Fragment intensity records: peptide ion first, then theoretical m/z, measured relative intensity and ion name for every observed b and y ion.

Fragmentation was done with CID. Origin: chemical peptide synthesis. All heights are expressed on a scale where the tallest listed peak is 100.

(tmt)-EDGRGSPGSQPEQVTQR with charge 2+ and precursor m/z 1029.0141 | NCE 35
```text
'474.240','12.0' (b2)
'565.283','8.0' (y10^2)
'600.794','1.0' (b10^2)
'613.810','4.0' (y11^2)
'631.352','12.0' (y5)
'685.837','3.0' (y13^2)
'687.362','6.0' (b4)
'713.842','3.0' (b12^2)
'744.384','2.0' (b5)
'777.871','2.0' (b13^2)
'792.398','100.0' (y15^2)
'831.416','2.0' (b6)
'849.911','9.0' (y16^2)
'857.448','11.0' (y7)
'928.469','4.0' (b7)
'941.958','10.0' (b16^2)
'985.490','7.0' (b8)
'1129.560','1.0' (y10)
'1200.581','4.0' (b10)
'1226.612','10.0' (y11)
'1313.644','3.0' (y12)
'1370.666','8.0' (y13)
'1426.676','8.0' (b12)
'1583.788','3.0' (y15)
'1653.803','1.0' (b14)
'1882.909','1.0' (b16)
```

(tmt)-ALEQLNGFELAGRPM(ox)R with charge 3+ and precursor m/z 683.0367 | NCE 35
```text
'301.207','19.2' (b1)
'316.668','1.9' (y5^2)
'322.154','1.9' (y2)
'352.187','5.8' (y6^2)
'408.729','30.8' (y7^2)
'414.291','19.2' (b2)
'419.207','15.4' (y3)
'473.250','19.2' (y8^2)
'543.334','67.3' (b3)
'546.785','3.8' (y9^2)
'575.308','11.5' (y4)
'632.330','7.7' (y5)
'671.393','50.0' (b4)
'703.367','9.6' (y6)
'752.888','15.4' (y13^2)
'784.477','32.7' (b5)
'814.952','100.0' (b13^2)
'816.451','17.3' (y7)
'817.409','13.5' (y14^2)
'873.951','28.9' (y15^2)
'898.520','28.9' (b6)
'936.996','71.1' (b15^2)
'945.493','75.0' (y8)
'955.541','26.9' (b7)
'1102.609','5.8' (b8)
'1231.652','26.9' (b9)
'1344.736','1.9' (b10)
```

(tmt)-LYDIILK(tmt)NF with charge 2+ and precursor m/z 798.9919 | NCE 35
```text
'343.254','17.0' (b1)
'488.823','2.0' (y6^2)
'506.318','11.0' (b2)
'546.337','1.0' (y7^2)
'621.345','100.0' (b3)
'627.868','1.0' (y8^2)
'637.387','21.0' (y3)
'659.431','52.0' (b7^2)
'716.452','49.0' (b8^2)
'734.429','22.0' (b4)
'750.471','27.0' (y4)
'847.513','27.0' (b5)
'863.555','22.0' (y5)
'960.597','20.0' (b6)
'976.639','79.0' (y6)
'1091.666','20.0' (y7)
'1254.729','27.0' (y8)
```

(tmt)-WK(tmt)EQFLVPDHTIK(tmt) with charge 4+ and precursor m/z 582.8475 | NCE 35
```text
'376.276','38.1' (y1)
'489.360','57.1' (y2)
'515.808','9.5' (b4^2)
'589.342','14.3' (b5^2)
'590.407','42.8' (y3)
'645.884','85.7' (b6^2)
'695.418','100.0' (b7^2)
'801.458','57.1' (b9^2)
'869.988','4.8' (b10^2)
```

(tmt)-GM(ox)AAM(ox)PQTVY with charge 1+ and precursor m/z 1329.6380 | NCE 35
```text
'434.227','2.0' (b2)
'505.264','5.0' (b3)
'576.301','16.0' (b4)
'607.309','4.0' (y5)
'723.337','48.0' (b5)
'754.344','3.0' (y6)
'820.389','5.0' (b6)
'948.448','13.0' (b7)
'1049.496','22.0' (b8)
'1148.564','100.0' (b9)
```

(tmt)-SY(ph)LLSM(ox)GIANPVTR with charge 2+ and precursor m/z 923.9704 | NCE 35
```text
'276.167','6.0' (y2)
'317.202','6.0' (b1)
'375.235','2.0' (y3)
'414.240','2.0' (y8^2)
'472.288','100.0' (y4)
'531.274','1.0' (y10^2)
'560.232','8.0' (b2)
'586.331','57.0' (y5)
'587.816','14.0' (y11^2)
'657.368','70.0' (y6)
'673.316','30.0' (b3)
'765.873','4.0' (y13^2)
'770.452','19.0' (y7)
'786.400','76.0' (b4)
'827.473','68.0' (y8)
'873.432','27.0' (b5)
'974.509','19.0' (y9)
'1020.467','13.0' (b6)
'1061.541','43.0' (y10)
'1077.489','9.0' (b7)
'1174.625','17.0' (y11)
'1190.573','37.0' (b8)
'1261.610','38.0' (b9)
'1287.709','11.0' (y12)
'1375.653','77.0' (b10)
'1472.706','3.0' (b11)
'1530.739','3.0' (y13)
'1571.774','14.0' (b12)
'1672.822','5.0' (b13)
```

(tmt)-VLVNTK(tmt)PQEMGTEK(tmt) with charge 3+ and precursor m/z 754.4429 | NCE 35
```text
'329.239','31.9' (b1)
'376.276','23.2' (y1)
'442.323','31.9' (b2)
'505.318','10.1' (y2)
'526.268','1.4' (y7^2)
'541.391','26.1' (b3)
'557.373','88.4' (b6^2)
'574.795','8.7' (y8^2)
'606.366','11.6' (y3)
'655.434','18.8' (b4)
'663.387','31.9' (y4)
'669.929','23.2' (b8^2)
'734.450','72.5' (b9^2)
'756.482','1.4' (b5)
'794.428','37.7' (y5)
'799.971','14.5' (b10^2)
'803.947','20.3' (y10^2)
'828.481','10.1' (b11^2)
'860.969','49.3' (y11^2)
'879.005','8.7' (b12^2)
'910.503','50.7' (y12^2)
'923.471','14.5' (y6)
'943.526','24.6' (b13^2)
'967.045','100.0' (y13^2)
'1113.740','17.4' (b6)
'1148.582','89.8' (y8)
```

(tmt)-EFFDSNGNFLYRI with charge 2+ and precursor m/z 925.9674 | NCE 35
```text
'359.213','14.9' (b1)
'451.266','1.5' (y3)
'506.281','10.4' (b2)
'564.350','3.0' (y4)
'653.350','10.4' (b3)
'711.419','6.0' (y5)
'746.865','3.0' (y12^2)
'768.377','100.0' (b4)
'825.462','17.9' (y6)
'855.409','7.5' (b5)
'860.420','44.8' (b12^2)
'882.483','11.9' (y7)
'969.452','4.5' (b6)
'996.526','6.0' (y8)
'1026.473','3.0' (b7)
'1083.558','91.1' (y9)
'1140.516','9.0' (b8)
'1198.585','11.9' (y10)
'1287.584','7.5' (b9)
'1345.654','10.4' (y11)
'1400.668','7.5' (b10)
'1492.722','13.4' (y12)
'1563.732','3.0' (b11)
```

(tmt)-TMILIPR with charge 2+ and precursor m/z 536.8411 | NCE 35
```text
'175.119','13.0' (y1)
'272.172','22.0' (y2)
'331.218','16.0' (b1)
'385.256','7.0' (y3)
'462.258','20.0' (b2)
'498.340','21.0' (y4)
'575.342','41.0' (b3)
'611.424','19.0' (y5)
'688.427','100.0' (b4)
'742.464','35.0' (y6)
'801.511','97.0' (b5)
'898.563','5.0' (b6)
```

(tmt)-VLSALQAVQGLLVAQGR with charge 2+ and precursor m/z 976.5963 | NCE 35
```text
'329.239','33.0' (b1)
'360.199','7.0' (y3)
'431.236','36.0' (y4)
'442.323','42.0' (b2)
'529.355','47.0' (b3)
'530.305','36.0' (y5)
'600.392','72.0' (b4)
'643.389','35.0' (y6)
'676.904','1.0' (y13^2)
'712.423','6.0' (y14^2)
'713.476','73.0' (b5)
'756.473','13.0' (y7)
'812.481','1.0' (y16^2)
'813.494','84.0' (y8)
'841.534','97.0' (b6)
'912.572','89.0' (b7)
'941.553','83.0' (y9)
'1011.640','68.0' (b8)
'1040.621','78.0' (y10)
'1111.658','100.0' (y11)
'1139.699','49.0' (b9)
'1196.720','20.0' (b10)
'1239.717','100.0' (y12)
'1309.804','37.0' (b11)
'1352.801','72.0' (y13)
'1422.888','31.0' (b12)
'1423.838','61.0' (y14)
'1510.870','81.0' (y15)
'1521.957','39.0' (b13)
'1592.994','12.0' (b14)
'1623.954','79.0' (y16)
'1721.052','6.0' (b15)
'1778.074','6.0' (b16)
```

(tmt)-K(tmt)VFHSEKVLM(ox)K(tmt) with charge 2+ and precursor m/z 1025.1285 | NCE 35
```text
'376.276','77.0' (y1)
'540.320','1.0' (y7^2)
'587.428','67.0' (b1)
'682.384','5.0' (y9^2)
'731.918','33.0' (y10^2)
'833.565','2.0' (b3)
'837.494','31.0' (b10^2)
'863.559','36.0' (y5)
'970.624','4.0' (b4)
'992.601','100.0' (y6)
'1057.656','3.0' (b5)
'1186.698','16.0' (b6)
'1462.829','64.0' (y10)
'1673.981','71.0' (b10)
```

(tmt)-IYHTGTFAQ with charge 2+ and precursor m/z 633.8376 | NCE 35
```text
'218.114','2.0' (y2)
'343.254','2.0' (b1)
'365.182','3.0' (y3)
'372.716','2.0' (b4^2)
'401.226','3.0' (b5^2)
'451.750','12.0' (b6^2)
'462.714','4.0' (y8^2)
'466.230','1.0' (y4)
'506.318','6.0' (b2)
'523.251','2.0' (y5)
'525.284','38.0' (b7^2)
'560.803','100.0' (b8^2)
'643.377','11.0' (b3)
'744.424','6.0' (b4)
'761.358','1.0' (y7)
'801.446','3.0' (b5)
'902.493','7.0' (b6)
'924.421','1.0' (y8)
'1049.562','4.0' (b7)
'1120.599','6.0' (b8)
```

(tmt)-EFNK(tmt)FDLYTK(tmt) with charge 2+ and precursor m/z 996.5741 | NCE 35
```text
'359.213','5.0' (b1)
'376.276','12.0' (y1)
'477.323','17.0' (y2)
'506.281','3.0' (b2)
'562.829','1.0' (b5^2)
'620.324','30.0' (b3)
'640.387','15.0' (y3)
'676.884','6.0' (b7^2)
'686.916','4.0' (y7^2)
'743.937','7.0' (y8^2)
'753.471','89.0' (y4)
'758.416','5.0' (b8^2)
'808.940','5.0' (b9^2)
'817.471','46.0' (y9^2)
'868.498','15.0' (y5)
'977.582','13.0' (b4)
'1015.566','12.0' (y6)
'1124.651','11.0' (b5)
'1239.677','100.0' (b6)
'1352.761','13.0' (b7)
'1372.824','4.0' (y7)
'1486.867','5.0' (y8)
'1515.825','12.0' (b8)
'1616.872','5.0' (b9)
'1633.935','6.0' (y9)
```